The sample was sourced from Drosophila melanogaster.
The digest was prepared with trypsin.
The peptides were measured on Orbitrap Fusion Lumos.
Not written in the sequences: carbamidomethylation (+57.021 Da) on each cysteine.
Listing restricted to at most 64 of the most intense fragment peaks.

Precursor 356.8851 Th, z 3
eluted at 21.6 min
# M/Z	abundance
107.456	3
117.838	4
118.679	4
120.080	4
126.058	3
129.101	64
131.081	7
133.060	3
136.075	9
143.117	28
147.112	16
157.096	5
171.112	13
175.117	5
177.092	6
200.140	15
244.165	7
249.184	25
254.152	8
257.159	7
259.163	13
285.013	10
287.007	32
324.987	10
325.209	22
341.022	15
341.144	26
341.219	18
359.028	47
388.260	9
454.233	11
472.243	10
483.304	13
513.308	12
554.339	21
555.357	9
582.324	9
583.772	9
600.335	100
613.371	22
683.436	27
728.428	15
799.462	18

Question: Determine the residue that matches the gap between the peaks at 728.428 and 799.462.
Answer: Spacing 71.034 -> alanine (A), residue mass 71.037.

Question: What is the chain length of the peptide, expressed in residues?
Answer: 10 residues long.

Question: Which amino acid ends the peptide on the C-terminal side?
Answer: Lysine, symbol K.

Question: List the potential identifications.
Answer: VGLAKPDQLK 99%

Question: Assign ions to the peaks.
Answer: 129.101 -> a2; 147.112 -> y1; 157.096 -> b2; 341.144 -> PDQ internal; 341.219 -> b4; 388.260 -> y3; 582.324 -> y5-H2O; 600.335 -> y5; 728.428 -> y6; 799.462 -> y7

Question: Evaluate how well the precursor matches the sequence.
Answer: Theory gives m/z 356.8852; the error is then -0.4 ppm.

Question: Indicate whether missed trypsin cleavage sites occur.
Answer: None present.

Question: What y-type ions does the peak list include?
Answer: y1, y3, y5, y6 and y7.